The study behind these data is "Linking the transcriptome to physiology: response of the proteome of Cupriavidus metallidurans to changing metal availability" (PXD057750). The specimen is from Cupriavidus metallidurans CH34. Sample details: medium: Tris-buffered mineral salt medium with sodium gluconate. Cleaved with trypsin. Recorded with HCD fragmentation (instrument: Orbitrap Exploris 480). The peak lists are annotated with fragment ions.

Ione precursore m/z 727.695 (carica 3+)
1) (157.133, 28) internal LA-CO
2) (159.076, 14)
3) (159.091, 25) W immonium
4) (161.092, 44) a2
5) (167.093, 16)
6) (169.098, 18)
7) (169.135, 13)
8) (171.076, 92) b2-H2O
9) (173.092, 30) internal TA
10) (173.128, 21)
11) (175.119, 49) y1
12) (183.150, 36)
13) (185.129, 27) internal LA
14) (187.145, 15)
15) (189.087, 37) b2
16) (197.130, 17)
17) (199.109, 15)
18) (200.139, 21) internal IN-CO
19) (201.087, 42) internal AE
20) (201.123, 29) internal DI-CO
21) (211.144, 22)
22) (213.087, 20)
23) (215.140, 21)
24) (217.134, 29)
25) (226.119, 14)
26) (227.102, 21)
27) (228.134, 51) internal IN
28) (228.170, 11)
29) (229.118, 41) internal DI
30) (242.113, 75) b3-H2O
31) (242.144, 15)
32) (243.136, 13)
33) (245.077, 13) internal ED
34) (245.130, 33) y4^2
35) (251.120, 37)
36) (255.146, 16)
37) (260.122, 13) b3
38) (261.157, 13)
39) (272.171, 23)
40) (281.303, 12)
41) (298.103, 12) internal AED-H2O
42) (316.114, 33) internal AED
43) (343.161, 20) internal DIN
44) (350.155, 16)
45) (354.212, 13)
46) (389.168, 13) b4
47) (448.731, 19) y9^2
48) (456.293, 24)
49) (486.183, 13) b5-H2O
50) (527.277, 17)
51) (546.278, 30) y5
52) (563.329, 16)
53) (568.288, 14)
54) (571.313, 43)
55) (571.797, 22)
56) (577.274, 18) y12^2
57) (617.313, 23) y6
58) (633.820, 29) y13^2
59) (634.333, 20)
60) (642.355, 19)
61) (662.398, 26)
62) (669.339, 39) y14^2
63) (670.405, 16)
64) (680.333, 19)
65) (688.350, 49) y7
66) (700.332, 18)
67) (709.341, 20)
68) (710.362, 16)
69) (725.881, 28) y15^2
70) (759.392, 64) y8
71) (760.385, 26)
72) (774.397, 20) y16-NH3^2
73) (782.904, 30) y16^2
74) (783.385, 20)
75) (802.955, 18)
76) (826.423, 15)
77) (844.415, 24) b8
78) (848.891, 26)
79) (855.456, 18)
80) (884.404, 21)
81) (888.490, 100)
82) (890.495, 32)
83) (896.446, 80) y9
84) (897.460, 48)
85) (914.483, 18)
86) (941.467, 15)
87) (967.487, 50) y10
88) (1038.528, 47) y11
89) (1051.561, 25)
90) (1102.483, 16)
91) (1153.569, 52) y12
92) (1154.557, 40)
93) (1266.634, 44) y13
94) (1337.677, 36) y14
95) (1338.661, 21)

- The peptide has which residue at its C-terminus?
  Arginine (R)

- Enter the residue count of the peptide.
  22 residues.

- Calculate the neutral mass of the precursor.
  (m/z − 1.00728) × 3 = 2180.063 Da.

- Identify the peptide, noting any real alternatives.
  STAEDINLALDAAHAAAGAWGR
Estimated probability: 0.99